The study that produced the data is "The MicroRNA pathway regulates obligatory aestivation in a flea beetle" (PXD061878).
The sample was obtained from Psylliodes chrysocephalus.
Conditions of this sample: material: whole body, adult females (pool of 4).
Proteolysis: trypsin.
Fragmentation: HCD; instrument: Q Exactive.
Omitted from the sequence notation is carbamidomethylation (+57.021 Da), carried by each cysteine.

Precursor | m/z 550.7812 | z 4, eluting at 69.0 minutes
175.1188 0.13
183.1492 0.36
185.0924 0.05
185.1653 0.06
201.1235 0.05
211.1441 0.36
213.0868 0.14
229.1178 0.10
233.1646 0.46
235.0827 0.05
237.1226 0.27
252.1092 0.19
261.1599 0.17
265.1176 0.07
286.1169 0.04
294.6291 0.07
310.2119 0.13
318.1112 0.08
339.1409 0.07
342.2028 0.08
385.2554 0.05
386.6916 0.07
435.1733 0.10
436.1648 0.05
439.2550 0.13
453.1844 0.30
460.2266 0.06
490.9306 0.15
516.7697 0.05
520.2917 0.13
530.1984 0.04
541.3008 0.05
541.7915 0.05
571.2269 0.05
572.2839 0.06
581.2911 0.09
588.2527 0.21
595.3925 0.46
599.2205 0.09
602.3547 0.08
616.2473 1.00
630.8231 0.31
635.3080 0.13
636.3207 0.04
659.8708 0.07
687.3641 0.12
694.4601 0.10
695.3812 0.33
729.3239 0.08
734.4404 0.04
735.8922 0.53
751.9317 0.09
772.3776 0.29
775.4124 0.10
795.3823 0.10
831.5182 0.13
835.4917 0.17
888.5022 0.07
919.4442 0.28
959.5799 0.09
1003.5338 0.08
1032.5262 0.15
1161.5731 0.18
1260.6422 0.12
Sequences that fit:
#1 NHSNYIPLVELFHDTIMR isolated at M+1, probability 0.90
Modifications: none; Molecular formula: C99H151N27O28S; Calculated mass: 2198.0943 Da; Bonds covered: 13 of 17; Observed mass: 2199.096 Da (M+1 peak); Order taken from the database: N1-H2, H13-D14, T15-M17
Peaks accounted for: y1 at 175.12 | internal-IP-CO at 183.15 | internal-VE-CO at 201.12 | internal-IP at 211.14 | internal-VE at 229.12 | b2-NH3 at 235.08 | b2 at 252.11 | internal-PLV at 310.21 | b3 at 339.14 | internal-LVE at 342.20 | y6^2 at 386.69 | b4-H2O at 435.17 | internal-PLVE at 439.26 | b4 at 453.18 | y7^2 at 460.23 | y12^3 at 490.93 | y8^2 at 516.77 | y4 at 520.29 | y9-H2O^2 at 572.28 | y9^2 at 581.29 | a5 at 588.25 | b5-NH3 at 599.22 | b5 at 616.25 | y10^2 at 630.82 | y11^2 at 687.36 | y12^2 at 735.89 | y6 at 772.38 | y7 at 919.44 | y8 at 1032.53 | y9 at 1161.57 | y10 at 1260.64
Probable second peptide in the scan: FLADMIQHVPLPLR [z=3] - b2 at 261.16 | y3 at 385.26 | y5 at 595.39 | y6 at 694.46 | y7 at 831.52 | y8 at 959.58